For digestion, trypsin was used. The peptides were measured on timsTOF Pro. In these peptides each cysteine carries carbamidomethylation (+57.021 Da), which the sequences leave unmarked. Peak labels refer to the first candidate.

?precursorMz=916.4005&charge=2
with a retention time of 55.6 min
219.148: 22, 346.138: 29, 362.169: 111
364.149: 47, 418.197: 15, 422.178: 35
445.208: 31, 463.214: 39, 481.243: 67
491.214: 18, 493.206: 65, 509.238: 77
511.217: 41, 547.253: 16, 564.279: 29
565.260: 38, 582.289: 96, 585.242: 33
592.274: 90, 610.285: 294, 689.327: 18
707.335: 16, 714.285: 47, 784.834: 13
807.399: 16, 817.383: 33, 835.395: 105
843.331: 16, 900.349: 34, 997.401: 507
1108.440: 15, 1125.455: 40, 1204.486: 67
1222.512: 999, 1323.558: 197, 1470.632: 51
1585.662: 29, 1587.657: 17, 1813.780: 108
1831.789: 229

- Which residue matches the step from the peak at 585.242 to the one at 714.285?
  The separation is 129.043, consistent with glutamate (E) at residue mass 129.043.

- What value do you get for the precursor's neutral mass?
  Multiplying (m/z − 1.00728) by 2 gives a neutral mass of 1830.786 Da.

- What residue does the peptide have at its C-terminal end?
  R (arginine).

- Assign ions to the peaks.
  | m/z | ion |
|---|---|
| 219.148 | a2 |
| 346.138 | internal DFT-H2O |
| 362.169 | b3 |
| 364.149 | internal DFT |
| 422.178 | y3 |
| 463.214 | internal VDFT |
| 481.243 | a4 |
| 509.238 | b4 |
| 582.289 | a5 |
| 585.242 | y4 |
| 592.274 | b5-H2O |
| 610.285 | b5 |
| 689.327 | b6-H2O |
| 707.335 | b6 |
| 714.285 | y5 |
| 807.399 | a7 |
| 817.383 | b7-H2O |
| 835.395 | b7 |
| 843.331 | y6 |
| 900.349 | y7 |
| 997.401 | y8 |
| 1108.440 | y9-NH3 |
| 1125.455 | y9 |
| 1222.512 | y10 |
| 1323.558 | y11 |
| 1470.632 | y12 |
| 1585.662 | y13 |
| 1831.789 | p |

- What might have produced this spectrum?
  FVDFTPQPGEEYSCR
Probability: 0.99
Could also be: none close

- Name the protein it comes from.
  Beta-2-microglobulin (A0A8C1JYQ5, Cyprinus carpio), residues 85 to 99; it is shared, with other genes numbering 2.